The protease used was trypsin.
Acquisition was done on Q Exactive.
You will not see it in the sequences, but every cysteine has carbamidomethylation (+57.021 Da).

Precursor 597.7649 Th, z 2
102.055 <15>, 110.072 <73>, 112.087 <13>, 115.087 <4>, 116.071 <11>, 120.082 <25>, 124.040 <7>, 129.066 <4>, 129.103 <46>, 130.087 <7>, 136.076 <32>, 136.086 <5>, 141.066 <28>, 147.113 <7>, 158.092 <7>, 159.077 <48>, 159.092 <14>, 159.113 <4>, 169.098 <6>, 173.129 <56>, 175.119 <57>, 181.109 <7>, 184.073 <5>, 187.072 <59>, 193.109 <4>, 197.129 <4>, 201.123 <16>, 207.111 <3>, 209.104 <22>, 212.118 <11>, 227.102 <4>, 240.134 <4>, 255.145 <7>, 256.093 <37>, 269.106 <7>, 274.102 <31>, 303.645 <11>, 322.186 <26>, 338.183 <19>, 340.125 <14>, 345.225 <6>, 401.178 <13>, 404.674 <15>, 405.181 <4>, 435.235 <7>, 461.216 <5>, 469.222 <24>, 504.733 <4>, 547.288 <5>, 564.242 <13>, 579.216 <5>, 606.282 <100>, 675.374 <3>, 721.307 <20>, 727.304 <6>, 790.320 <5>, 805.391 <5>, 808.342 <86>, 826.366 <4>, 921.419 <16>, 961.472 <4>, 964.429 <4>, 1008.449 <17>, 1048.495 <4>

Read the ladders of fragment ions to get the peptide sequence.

Taking the precursor at m/z 597.7649 with its charge of 2+, we get a neutral mass of 1193.515 Da.

From the C-terminus, the y series, with water plus one proton (19.018) as its origin:
y1 175.119: +156.101 = R
y2 338.183: +163.064 = Y
y3 469.222: +131.039 = M
y4 606.282: +137.060 = H
y5 721.307: +115.025 = D
y6 808.342: +87.035 = S
y7 921.419: +113.077 = L/I
y8 1008.449: +87.030 = S
From: last y ion; to: whole peptide (MH+); difference: 186.07 = maybe W, or A + D, or E + G; order not shown

b series, N-terminal residue first, counted from a proton (1.007):
b? 187.072: +186.065 = maybe W, or A + D, or E + G; order not shown
b? 274.102: +87.030 = S

From these steps alone: [gap 186.065]SLSDHMYR. L = Leu or Ile.

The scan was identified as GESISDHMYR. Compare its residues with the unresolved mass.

186.065 = GE (calculated 186.064)
The whole peptide comes to 1193.514 Da, against 1193.515 measured.

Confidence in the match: 99%
Fragment matches: 102.06 immonium E, 110.07 immonium H, 112.09 immonium R-NH3, 136.08 immonium Y, 158.09 y1-NH3, 159.08 a2, 173.13 int. SI-CO, 175.12 y1, 187.07 b2, 201.12 int. SI, 256.09 b3-H2O, 269.11 int. HM, 274.10 b3, 338.18 y2, 340.13 int. SDH, 404.67 y6^2, 461.22 y7^2, 469.22 y3, 504.73 y8^2, 606.28 y4, 721.31 y5, 790.32 y6-H2O, 808.34 y6, 921.42 y7, 1008.45 y8